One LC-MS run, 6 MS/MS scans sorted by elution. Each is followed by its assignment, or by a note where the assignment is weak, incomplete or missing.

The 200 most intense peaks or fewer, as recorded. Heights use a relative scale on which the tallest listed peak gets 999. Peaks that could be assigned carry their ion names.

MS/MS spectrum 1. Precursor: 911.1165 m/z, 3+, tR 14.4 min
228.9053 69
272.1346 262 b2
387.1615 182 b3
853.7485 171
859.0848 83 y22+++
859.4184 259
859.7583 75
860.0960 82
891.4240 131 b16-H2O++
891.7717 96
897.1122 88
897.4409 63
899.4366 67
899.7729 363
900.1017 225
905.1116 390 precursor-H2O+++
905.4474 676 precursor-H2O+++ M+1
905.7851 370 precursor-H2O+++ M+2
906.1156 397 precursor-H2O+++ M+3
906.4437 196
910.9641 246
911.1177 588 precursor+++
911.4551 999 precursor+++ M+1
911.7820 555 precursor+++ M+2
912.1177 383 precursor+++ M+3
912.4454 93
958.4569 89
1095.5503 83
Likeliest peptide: RDDRPSTTTYRPAPQGDRPFNQR (possible, 60%); or something else (possible, 40%)

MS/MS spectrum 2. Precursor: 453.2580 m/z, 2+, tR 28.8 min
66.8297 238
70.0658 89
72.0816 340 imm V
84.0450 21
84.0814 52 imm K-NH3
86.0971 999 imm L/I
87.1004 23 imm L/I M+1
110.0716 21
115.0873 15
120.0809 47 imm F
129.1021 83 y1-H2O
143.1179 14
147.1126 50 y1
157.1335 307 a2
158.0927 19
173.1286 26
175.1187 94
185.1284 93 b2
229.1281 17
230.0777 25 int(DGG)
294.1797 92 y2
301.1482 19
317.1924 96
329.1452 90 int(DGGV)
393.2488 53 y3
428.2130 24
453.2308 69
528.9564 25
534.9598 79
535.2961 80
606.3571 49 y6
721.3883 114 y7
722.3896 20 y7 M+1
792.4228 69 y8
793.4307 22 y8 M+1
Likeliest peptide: LADGGVVFK (confident, 99%)
Elemental formula: C42H68N10O12
Calculated mass: 904.5018 Da
Protein: Glutamate synthase (NADPH) small chain GltD (gltD, A0A0H3CCY2)
Stretches of unproven order: G4-V6

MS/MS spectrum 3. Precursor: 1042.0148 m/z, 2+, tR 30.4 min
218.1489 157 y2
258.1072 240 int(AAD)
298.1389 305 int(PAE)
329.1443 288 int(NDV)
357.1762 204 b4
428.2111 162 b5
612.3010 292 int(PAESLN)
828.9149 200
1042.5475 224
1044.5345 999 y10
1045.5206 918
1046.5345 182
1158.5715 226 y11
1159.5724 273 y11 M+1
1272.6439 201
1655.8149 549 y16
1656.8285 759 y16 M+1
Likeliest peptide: VAADAPAESLNPSNTNDVVAK (probable, 90%)
Elemental formula: C87H143N25O34
Calculated mass: 2082.0229 Da
Protein: Alpha-ketoglutaric semialdehyde dehydrogenase xylA (xylA, A0A0H3C801)
Stretches of unproven order: V1-D4, P6-L10, P12-V19, A20-K21

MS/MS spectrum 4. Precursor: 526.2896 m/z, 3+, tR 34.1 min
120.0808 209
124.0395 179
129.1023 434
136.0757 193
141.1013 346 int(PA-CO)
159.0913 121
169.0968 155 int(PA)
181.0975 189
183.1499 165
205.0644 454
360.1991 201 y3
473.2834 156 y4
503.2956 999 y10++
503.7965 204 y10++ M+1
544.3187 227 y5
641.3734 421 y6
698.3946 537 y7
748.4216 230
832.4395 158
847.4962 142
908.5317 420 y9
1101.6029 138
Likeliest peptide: AGSATPSPPIGPALGQR (probable, 90%)
Elemental formula: C68H113N21O22
Calculated mass: 1575.8369 Da
Protein: Large ribosomal subunit protein uL11 (rplK, B8H0P4)
Stretches of unproven order: A1-S7, P9-I10, G15-R17

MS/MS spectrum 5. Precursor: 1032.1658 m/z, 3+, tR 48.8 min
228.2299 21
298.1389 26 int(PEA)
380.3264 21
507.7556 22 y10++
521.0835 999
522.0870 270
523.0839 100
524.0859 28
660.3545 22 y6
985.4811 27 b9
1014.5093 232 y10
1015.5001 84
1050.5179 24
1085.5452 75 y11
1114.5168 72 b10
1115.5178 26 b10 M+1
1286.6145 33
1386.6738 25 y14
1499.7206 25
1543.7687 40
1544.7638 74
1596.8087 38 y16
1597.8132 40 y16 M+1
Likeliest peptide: GERDPM(ox)AVIEPEASPLTAEAPAGEGSPMLR (possible, 60%); or something else (possible, 40%)

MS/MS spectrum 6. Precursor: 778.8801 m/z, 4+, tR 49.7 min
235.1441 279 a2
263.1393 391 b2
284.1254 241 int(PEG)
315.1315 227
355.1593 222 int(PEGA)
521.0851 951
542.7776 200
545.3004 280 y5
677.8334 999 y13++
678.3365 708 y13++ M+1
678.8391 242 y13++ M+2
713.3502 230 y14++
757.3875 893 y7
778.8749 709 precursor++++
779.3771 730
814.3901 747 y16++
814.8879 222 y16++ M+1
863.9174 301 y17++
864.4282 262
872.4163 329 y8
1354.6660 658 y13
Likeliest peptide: VYLANGDPEGAAEVVAMAPADAKDPDLDAAR (probable, 90%)
Elemental formula: C133H210N36O48S
Calculated mass: 3111.4819 Da
Protein: Thioredoxin (CCNA_00109, A0A0H3C5Z7)
Stretches of unproven order: V1-Y2, L3-V14, A16-M17, P19-K23, P25-D26, L27-R31

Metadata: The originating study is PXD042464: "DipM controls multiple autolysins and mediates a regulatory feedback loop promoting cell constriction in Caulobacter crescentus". The material is from Caulobacter vibrioides. The sample: strain: NA1000 derivative; material: cells; extract: anti-FLAG co-immunoprecipitation after formaldehyde crosslinking. The proteins had been digested by trypsin. For these measurements the instrument was Q Exactive Plus and fragmentation was done by HCD.